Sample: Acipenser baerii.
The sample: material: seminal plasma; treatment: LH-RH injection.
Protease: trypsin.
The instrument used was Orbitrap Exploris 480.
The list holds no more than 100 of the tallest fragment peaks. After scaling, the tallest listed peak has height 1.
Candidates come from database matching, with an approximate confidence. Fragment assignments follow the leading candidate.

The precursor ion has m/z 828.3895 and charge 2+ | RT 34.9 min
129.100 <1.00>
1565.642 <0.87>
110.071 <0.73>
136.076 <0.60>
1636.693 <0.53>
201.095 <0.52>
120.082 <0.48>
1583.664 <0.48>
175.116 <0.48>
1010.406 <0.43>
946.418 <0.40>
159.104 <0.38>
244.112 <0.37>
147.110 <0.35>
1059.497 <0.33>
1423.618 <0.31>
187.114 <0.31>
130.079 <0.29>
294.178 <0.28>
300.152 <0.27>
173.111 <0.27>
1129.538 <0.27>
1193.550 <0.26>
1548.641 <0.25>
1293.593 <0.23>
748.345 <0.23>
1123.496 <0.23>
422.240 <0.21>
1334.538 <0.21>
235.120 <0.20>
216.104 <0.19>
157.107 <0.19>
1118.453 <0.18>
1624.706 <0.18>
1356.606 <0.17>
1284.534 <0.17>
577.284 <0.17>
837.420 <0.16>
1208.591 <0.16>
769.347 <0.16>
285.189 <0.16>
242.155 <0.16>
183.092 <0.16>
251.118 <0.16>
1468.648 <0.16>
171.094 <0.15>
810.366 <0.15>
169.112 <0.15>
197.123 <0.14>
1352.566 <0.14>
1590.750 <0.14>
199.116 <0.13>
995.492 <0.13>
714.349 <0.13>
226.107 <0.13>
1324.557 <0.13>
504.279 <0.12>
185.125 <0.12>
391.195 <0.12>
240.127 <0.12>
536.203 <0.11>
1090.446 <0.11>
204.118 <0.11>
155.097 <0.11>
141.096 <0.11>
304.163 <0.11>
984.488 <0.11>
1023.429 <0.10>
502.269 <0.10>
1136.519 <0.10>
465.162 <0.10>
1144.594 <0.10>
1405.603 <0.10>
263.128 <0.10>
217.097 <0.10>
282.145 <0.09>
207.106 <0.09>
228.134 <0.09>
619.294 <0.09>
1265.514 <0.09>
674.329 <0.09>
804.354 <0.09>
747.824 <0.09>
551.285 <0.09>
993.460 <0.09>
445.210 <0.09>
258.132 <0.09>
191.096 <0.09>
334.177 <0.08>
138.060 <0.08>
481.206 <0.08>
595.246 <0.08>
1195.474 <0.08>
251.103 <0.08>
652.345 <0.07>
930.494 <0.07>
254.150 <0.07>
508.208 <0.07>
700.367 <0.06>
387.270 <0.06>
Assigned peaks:
175.116 y1 +R
304.163 y2 +E
391.195 y3 +S
504.279 y4 +I
619.294 y5 +D
748.345 y6 +E
1193.550 y10
1356.606 y11 +Y
300.152 b3 +EAV
157.107 y1-H2O
1129.538 y10-CH4SO
282.145 b3-H2O
445.210 b4-H2O
136.076 imm Y
Interpretation: EAVYALNM[Oxidation]EDISER, strong, 90%
Intensity explained: 16%
Bonds covered: 8 of 13
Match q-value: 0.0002
Observed mass: 1654.764 Da
Order not fixed by the main ion series: E1-V3, A5-M8